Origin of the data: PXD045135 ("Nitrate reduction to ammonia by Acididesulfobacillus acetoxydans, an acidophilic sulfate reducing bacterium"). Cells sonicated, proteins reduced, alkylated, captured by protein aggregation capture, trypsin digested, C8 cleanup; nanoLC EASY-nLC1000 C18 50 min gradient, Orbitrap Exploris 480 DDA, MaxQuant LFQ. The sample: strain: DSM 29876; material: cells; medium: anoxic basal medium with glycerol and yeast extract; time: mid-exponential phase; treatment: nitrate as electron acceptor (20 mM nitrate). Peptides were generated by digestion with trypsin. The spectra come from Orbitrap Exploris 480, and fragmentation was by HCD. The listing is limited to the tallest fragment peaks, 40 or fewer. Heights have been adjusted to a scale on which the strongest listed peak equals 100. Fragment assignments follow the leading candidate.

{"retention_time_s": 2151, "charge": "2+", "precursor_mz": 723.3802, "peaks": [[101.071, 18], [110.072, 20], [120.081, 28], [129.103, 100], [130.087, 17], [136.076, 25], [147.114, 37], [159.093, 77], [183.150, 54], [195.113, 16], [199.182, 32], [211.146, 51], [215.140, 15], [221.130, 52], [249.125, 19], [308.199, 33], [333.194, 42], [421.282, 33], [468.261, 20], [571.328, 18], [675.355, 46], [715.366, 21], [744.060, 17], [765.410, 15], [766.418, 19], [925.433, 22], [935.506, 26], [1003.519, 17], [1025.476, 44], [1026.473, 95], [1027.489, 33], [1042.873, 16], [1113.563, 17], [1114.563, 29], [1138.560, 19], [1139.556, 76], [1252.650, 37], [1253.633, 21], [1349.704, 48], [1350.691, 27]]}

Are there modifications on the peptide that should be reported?
Modifications to report: none.

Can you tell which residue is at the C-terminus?
Lysine (K).

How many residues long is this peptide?
Its length is 12 residues.

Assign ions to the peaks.
147.11 -> y1 +K, 333.19 -> y2 +W, 1025.48 -> y8, 1138.56 -> y9 +I, 195.11 -> b2 +PP, 308.20 -> b3 +I, 421.28 -> b4 +I, 765.41 -> b7 +TEN, 1113.56 -> b10 +YGQ, 129.10 -> y1-H2O, 130.09 -> y1-NH3, 101.07 -> Q immonium, 136.08 -> Y immonium, 159.09 -> W immonium

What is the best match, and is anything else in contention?
PPIITENYGQWK (prob. 99%)